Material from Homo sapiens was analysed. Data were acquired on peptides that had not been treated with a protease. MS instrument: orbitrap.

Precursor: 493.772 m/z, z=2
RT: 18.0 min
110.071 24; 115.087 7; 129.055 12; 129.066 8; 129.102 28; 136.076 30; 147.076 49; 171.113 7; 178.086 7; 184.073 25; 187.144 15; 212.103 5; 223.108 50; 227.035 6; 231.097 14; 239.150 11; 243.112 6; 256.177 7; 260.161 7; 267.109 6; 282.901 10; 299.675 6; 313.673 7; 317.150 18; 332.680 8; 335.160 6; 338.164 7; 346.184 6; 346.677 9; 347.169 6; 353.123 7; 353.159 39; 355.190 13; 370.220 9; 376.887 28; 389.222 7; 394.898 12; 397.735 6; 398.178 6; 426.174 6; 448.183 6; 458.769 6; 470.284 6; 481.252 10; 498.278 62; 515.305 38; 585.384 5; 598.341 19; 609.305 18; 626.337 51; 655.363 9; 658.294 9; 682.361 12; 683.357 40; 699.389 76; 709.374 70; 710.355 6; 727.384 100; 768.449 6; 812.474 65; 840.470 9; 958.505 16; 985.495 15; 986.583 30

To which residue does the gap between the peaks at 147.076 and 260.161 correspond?
The match is leucine or isoleucine (L/I): gap 113.085, residue mass 113.084.

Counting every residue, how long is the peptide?
9 amino acid residues.

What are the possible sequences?
1) VRNQQTIGA - 99%

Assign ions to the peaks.
129.07 = y2-H2O; 147.08 = y2; 239.15 = b2-NH3; 256.18 = b2; 260.16 = y3; 313.67 = b5^2; 355.19 = b6-H2O^2; 370.22 = b3; 470.28 = a4; 481.25 = b4-NH3; 498.28 = b4; 598.34 = a5; 609.31 = b5-NH3; 626.34 = b5; 699.39 = a6; 709.37 = b6-H2O; 710.36 = b6-NH3; 727.38 = b6; 812.47 = a7; 840.47 = b7

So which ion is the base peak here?
The identity of the m/z 727.384 peak is b6: the first 6 residues (VRNQQT), charge 1+.

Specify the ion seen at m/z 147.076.
The identity of the m/z 147.076 peak is y2: the last 2 residues (GA), charge 1+.

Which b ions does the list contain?
b2, b3, b4, b5, b6 and b7.

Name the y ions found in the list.
y2 and y3.